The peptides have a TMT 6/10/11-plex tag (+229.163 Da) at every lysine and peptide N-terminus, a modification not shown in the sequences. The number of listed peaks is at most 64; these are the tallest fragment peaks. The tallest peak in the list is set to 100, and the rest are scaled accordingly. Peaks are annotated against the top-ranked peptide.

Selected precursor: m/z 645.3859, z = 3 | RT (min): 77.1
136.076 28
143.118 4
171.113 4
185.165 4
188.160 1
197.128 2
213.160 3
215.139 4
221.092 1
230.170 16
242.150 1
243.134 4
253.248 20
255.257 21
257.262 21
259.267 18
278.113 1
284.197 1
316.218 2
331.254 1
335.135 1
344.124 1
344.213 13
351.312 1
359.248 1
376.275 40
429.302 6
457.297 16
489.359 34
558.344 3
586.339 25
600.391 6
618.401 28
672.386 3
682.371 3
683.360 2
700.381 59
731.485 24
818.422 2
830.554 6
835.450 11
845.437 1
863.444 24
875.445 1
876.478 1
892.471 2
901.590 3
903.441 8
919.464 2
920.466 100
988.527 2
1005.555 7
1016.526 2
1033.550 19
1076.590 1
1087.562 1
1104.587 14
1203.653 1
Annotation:
y1 +K	376.28
y2 +I	489.36
y3 +E	618.40
y4 +L	731.49
y5 +V	830.55
y6 +A	901.59
b1 +N	344.21
b2 +I	457.30
b3 +E	586.34
b4 +N	700.38
b5 +Y	863.44
b6 +G	920.47
b7 +L	1033.55
b8 +A	1104.59
b9 +V	1203.65
y1-NH3	359.25
y3-H2O	600.39
b4-H2O	682.37
b4-NH3	683.36
b5-H2O	845.44
b6-NH3	903.44
b7-NH3	1016.53
b8-NH3	1087.56
a1	316.22
a2	429.30
a3	558.34
a4	672.39
a5	835.45
a6	892.47
a7	1005.56
a8	1076.59
internal-GL-CO	143.12
internal-GL	171.11
internal-VL-CO	185.17
internal-VL	213.16
internal-IE-CO	215.14
internal-YG	221.09
internal-GLA	242.15
internal-IE	243.13
internal-NY	278.11
internal-LAV	284.20
internal-NYG	335.14
imm. Y	136.08
cleaved tag	230.17
Top hit: NIENYGLAVLEIK (prob. 0.99)
PTMs: only the fixed ones
Molecular formula: C83[13C]8H150N18[15N]2O25
Calculated monoisotopic mass: 1933.1290 Da
Intensity explained: 85%
Cleavages seen: 12 of 12
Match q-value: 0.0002
Source protein: p54 protein (p54, O49927)
Precursor neutral mass: 1933.136 Da

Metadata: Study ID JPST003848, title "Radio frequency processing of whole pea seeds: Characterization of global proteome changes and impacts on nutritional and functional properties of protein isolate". The sample was taken from Lathyrus oleraceus subsp. oleraceus. The sample: material: seed protein isolate. Digestion enzyme: trypsin. The measurements were made on Q Exactive.